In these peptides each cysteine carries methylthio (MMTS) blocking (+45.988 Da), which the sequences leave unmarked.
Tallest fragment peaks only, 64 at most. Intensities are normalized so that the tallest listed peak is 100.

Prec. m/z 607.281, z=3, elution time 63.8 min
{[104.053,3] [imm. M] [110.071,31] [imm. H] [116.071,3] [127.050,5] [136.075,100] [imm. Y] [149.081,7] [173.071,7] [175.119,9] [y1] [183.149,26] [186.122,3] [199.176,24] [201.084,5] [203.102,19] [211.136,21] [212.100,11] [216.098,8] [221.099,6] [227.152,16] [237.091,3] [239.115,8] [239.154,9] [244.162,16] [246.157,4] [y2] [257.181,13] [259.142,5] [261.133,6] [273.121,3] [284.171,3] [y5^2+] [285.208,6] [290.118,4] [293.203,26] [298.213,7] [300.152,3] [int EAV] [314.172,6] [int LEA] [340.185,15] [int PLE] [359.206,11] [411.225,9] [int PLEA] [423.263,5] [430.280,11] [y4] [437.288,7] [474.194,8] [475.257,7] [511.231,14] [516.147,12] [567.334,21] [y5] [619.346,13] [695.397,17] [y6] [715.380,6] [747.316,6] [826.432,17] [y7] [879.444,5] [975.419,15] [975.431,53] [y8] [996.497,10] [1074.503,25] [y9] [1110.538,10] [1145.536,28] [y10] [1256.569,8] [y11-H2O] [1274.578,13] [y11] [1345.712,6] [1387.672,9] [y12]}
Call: GDYPLEAVCMQHAIAR [almost certain, 99%]
Modifications: only the fixed ones
Molecular formula: C77H122N22O23S3
Cleavages seen: 11 of 15
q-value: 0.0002
Neutral mass: 1818.821 Da
Stretches of unproven order: G1-P4, A13-I14

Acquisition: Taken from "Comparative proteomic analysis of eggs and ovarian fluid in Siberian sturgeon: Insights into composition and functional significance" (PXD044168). The specimen is from Acipenser baerii. Protein cleavage by trypsin. The mass spectrometer was Orbitrap Exploris 480.